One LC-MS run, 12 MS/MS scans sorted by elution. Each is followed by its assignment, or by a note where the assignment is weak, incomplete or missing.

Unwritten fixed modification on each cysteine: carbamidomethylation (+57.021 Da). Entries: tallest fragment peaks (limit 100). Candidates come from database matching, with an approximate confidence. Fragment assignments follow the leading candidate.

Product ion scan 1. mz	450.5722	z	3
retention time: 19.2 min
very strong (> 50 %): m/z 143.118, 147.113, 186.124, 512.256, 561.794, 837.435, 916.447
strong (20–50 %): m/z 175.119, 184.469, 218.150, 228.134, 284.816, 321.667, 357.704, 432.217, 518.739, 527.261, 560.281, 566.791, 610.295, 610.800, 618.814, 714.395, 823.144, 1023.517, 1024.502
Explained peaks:
- 147.113: y1 +K
- 218.150: y2 +A
- 837.435: y5 +K(bio)HQ
- 1023.517: y7 +GE
- 512.256: y7²⁺
- 561.794: y8²⁺ +V
- 618.814: y9²⁺ +N
- 228.134: b2 +IN
- 566.791: b8²⁺
- 610.295: y9-NH3²⁺
- 610.800: y9-NH3²⁺ 13C
Top candidate: INVGEK(bio)HQAK (probable)
Elemental formula: C58H96N18O17S

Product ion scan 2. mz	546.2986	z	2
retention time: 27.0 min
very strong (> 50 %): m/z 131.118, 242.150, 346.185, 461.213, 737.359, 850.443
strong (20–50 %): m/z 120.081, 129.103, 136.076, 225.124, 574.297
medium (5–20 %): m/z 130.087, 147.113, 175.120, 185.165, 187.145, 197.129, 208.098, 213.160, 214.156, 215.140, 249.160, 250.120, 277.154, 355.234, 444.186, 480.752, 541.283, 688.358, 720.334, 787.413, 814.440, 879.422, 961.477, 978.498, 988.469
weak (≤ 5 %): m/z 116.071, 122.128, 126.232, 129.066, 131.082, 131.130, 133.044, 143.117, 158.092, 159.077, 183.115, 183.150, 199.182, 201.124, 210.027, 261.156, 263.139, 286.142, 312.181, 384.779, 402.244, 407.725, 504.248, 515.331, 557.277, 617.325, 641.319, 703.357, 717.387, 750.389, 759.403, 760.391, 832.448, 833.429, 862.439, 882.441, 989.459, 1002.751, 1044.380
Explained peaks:
- 175.120: y1 +R
- 346.185: y3 +GN
- 461.213: y4 +N(deam)
- 574.297: y5 +L
- 737.359: y6 +Y
- 850.443: y7 +I
- 978.498: y8 +Q
- 242.150: b2 +LQ
- 355.234: b3 +I
- 158.092: y1-NH3
- 444.186: y4-NH3
- 720.334: y6-NH3
- 961.477: y8-NH3
- 225.124: b2-NH3
- 214.156: a2
- 249.160: internal-IY-CO
- 277.154: internal-IY
- 286.142: internal-LN(deam)G
- 136.076: imm Y
Top candidate: LQIYLN(deam)GNR (secure)
Elemental formula: C48H78N14O15

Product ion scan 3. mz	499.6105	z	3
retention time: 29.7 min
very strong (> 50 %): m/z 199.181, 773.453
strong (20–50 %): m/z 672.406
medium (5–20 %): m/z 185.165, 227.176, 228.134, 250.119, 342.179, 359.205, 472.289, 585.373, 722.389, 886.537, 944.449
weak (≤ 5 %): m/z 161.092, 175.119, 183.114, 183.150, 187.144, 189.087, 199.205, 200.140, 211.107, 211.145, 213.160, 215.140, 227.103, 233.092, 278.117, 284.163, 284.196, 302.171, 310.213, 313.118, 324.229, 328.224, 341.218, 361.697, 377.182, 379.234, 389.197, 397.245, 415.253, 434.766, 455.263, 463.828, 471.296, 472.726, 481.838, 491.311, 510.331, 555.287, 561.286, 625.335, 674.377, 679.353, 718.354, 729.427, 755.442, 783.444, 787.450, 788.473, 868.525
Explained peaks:
- 555.287: y5
- 718.354: y6 +Y
- 944.449: y8 +PE
- 472.726: y8²⁺
- 213.160: b2 +VL
- 200.140: y2-H2O
- 185.165: a2
Top candidate: VLLNIPEYAEHAK (uncertain)

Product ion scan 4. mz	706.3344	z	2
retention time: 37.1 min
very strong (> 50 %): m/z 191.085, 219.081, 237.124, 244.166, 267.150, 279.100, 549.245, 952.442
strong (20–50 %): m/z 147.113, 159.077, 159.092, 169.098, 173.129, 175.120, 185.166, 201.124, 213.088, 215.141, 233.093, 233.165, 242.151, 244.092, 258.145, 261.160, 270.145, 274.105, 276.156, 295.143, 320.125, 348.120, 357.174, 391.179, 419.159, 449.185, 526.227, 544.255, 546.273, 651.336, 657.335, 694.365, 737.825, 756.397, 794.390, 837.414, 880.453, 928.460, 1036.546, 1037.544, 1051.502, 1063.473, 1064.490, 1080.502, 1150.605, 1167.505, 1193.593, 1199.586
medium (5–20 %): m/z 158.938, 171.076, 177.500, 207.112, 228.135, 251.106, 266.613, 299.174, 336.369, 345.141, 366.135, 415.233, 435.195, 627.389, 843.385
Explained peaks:
- 147.113: y1 +K
- 276.156: y2 +E
- 391.179: y3 +D
- 651.336: y5 +FI
- 837.414: y6 +W
- 952.442: y7 +D
- 1080.502: y8 +Q
- 1193.593: y9 +L
- 219.081: b2 +SM
- 258.145: y2-H2O
- 1063.473: y8-NH3
- 191.085: a2
- 357.174: internal-LQD
- 449.185: internal-DWF
- 159.092: imm W
Top candidate: SMLQDWFIDEK (secure)
Elemental formula: C64H94N14O20S

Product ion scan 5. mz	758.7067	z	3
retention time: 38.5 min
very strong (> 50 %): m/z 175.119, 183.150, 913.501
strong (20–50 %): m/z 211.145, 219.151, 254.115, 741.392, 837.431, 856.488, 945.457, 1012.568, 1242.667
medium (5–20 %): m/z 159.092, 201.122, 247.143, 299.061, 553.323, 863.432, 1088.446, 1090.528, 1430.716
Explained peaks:
- 175.119: y1 +R
- 553.323: y4 +LQH
- 856.488: y7 +VGF
- 913.501: y8 +G
- 1012.568: y9 +V
- 1242.667: y11 +TE
- 1430.716: y13 +GM
- 837.431: y15²⁺ +GW
- 945.457: y17²⁺ +SE
- 254.115: b3-H2O
- 183.150: internal-PI-CO
- 201.122: internal-IS
- 211.145: internal-PI
- 159.092: imm W
Top candidate: SSPISEGWGMTEVGVGFLQHR (probable)
Elemental formula: C100H152N28O31S

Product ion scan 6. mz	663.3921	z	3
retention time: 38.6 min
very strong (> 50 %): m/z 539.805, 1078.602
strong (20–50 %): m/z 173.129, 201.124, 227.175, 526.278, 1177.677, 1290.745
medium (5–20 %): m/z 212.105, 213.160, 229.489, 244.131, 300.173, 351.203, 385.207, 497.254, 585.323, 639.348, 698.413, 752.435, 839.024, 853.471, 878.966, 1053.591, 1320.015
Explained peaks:
- 526.278: y4
- 639.348: y5 +I
- 752.435: y6 +L
- 1078.602: y9 +PQT
- 539.805: y9²⁺
- 1177.677: y10 +V
- 1290.745: y11 +I
- 201.124: b2 +LS
- 585.323: b6
- 698.413: b7 +I
- 173.129: a2
- 213.160: internal-VL
- 227.175: internal-LI
- 385.207: internal-N(deam)GVL
Top candidate: LSN(deam)GVLIIVPQTLIHNQK (probable)
Elemental formula: C90H154N24O26

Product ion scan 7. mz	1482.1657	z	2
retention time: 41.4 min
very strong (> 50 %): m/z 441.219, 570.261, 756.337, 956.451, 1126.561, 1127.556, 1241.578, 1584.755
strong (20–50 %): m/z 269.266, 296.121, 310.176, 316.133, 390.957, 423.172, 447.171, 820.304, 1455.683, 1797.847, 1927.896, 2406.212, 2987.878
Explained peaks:
- 310.176: y2 +YK
- 441.219: y3 +M
- 570.261: y4 +E
- 756.337: y5 +W
- 956.451: y7 +SL
- 1126.561: y9 +GL
- 1241.578: y10 +D
- 1797.847: y15
- 423.172: b3 +MYQ
- 820.304: b7-NH3
- 447.171: internal-WEM
Top candidate: MYQANDNSLEDVENVDGLSLWEMYK (probable)
Elemental formula: C128H191N31O46S2

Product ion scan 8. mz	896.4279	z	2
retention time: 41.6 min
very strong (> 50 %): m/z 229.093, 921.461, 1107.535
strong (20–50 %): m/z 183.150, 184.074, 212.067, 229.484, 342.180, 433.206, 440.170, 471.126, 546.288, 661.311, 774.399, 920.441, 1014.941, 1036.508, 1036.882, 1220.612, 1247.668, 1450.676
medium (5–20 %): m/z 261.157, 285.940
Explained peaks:
- 261.157: y2 +NK
- 433.206: y4 +GD
- 546.288: y5 +I
- 661.311: y6 +D
- 774.399: y7 +L
- 921.461: y8 +F
- 1036.508: y9 +D
- 1107.535: y10 +A
- 1220.612: y11 +I
- 1450.676: y13 +DD
- 229.093: b2 +NN
- 342.180: b3 +L
- 212.067: b2-NH3
- 440.170: b4-NH3
Top candidate: NNLDDIADFLDIGDNK (secure)
Elemental formula: C76H118N20O30

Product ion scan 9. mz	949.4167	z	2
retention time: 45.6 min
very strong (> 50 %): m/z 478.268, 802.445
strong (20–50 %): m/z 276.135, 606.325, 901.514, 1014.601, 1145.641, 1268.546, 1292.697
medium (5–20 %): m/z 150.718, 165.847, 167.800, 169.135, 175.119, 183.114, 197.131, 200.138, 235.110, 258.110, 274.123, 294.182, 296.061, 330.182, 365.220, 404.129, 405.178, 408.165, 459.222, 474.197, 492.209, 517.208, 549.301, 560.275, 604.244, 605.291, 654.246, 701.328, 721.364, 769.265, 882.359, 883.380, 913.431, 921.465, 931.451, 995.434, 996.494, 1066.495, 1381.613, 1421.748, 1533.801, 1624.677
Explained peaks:
- 175.119: y1 +R
- 405.178: y3 +DD
- 492.209: y4 +S
- 605.291: y5 +I
- 1381.613: y11
- 404.129: b3 +CEN
- 517.208: b4 +L
- 474.197: y4-H2O
Top candidate: CENLNVCM(ox)QKISDDR (favoured)

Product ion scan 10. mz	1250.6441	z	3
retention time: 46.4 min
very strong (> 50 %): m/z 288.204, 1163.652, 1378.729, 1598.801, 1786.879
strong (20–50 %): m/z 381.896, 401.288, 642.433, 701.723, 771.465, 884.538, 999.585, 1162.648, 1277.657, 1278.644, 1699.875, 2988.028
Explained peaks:
- 288.204: y2 +LR
- 401.288: y3 +I
- 642.433: y5 +QI
- 771.465: y6 +E
- 999.585: y8 +DL
- 1162.648: y9 +Y
- 1277.657: y10 +D
- 1378.729: y11 +T
- 1598.801: y13 +GY
- 1699.875: y14 +T
- 1786.879: y15 +S
Top candidate: YSIGIANPISLNVNSYGTVSTGYTDYDLEQIILR (probable)
Elemental formula: C168H261N41O56

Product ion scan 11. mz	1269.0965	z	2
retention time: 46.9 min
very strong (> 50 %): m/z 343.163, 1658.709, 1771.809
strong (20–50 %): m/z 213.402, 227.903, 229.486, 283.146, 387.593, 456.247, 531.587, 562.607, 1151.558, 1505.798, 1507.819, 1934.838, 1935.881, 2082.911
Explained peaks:
- 1151.558: y9
- 1658.709: y13
- 1771.809: y14 +I
- 343.163: b3 +DIN
- 456.247: b4 +I
Top candidate: DINIFYIDDNYNEN(deam)LFNMIR (outside chance); alternatively DINIFYIDDNYNENLFN(deam)MIR (outside chance); alternatively DINIFYIDDNYN(deam)ENLFNMIR (outside chance)
The peaks do not settle the modification site.

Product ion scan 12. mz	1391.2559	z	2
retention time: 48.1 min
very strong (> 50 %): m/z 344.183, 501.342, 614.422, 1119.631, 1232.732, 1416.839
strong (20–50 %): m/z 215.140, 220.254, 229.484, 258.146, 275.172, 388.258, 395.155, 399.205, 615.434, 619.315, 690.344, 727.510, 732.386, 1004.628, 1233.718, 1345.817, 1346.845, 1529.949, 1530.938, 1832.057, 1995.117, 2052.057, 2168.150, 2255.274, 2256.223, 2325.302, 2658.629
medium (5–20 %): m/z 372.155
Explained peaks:
- 275.172: y2 +QK
- 388.258: y3 +L
- 501.342: y4 +L
- 614.422: y5 +I
- 727.510: y6 +I
- 1004.628: y8 +NY
- 1119.631: y9 +D
- 1232.732: y10 +I
- 1345.817: y11 +I
- 1416.839: y12 +A
- 1529.949: y13 +I
- 1832.057: y16 +SSQ
- 1995.117: y17 +Y
- 215.140: b2 +TL
- 344.183: b3 +E
- 258.146: y2-NH3
Top candidate: TLEIASN(deam)GYSSQIAIIDNYIILLQK (probable)
Elemental formula: C126H205N29O41

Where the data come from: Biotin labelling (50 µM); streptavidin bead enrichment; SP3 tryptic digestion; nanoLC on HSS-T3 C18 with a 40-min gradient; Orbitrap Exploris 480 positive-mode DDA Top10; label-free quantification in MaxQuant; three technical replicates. Conditions of this sample: organism: Plasmodium falciparum; strain: NF54; extract: streptavidin pull-down of biotinylated proteins; method: nanoLC-MS/MS Orbitrap Exploris 480 DDA positive mode. Peptides were generated by digestion with trypsin. Fragmentation: HCD.